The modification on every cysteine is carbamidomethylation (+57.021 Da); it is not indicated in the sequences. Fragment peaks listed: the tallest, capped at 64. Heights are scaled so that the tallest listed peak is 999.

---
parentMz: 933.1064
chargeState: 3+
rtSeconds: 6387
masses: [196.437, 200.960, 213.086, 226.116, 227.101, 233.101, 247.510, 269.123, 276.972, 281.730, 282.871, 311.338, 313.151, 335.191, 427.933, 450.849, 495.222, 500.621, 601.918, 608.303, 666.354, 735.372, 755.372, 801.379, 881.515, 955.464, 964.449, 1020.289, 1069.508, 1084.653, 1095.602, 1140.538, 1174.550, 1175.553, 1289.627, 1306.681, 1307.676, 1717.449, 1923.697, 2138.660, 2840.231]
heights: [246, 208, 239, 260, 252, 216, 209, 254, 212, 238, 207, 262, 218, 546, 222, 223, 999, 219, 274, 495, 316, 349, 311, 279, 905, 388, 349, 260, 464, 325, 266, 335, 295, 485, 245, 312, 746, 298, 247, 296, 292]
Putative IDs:
1. HTGSGILSMANAGPNTNGSQFFICTSK (prob. 0.90)
Theoretical neutral mass: 2796.2959 Da
Precursor mass error: +0.5 ppm
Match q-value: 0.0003
Source protein: Peptidyl-prolyl cis-trans isomerase (PPIF, A0A671XFE4)
Position in protein: 120-146
Order taken from the database: H1-L7, S8-A10, G13-N17, G18-F21, T25-K27
Peaks accounted for:
int. AGP 226.12
int. GPN 269.12
int. PNT 313.15
y3 335.19
y4 495.22
y5 608.30
b7 666.35
b8-H2O 735.37
y6 755.37
b10 955.46
b11 1069.51
b12 1140.54
y10 1174.55

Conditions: Biological source: Sparus aurata. Experimental condition: material: skin mucus; treatment: hypoxia. Digested with trypsin. Instrument | Q Exactive.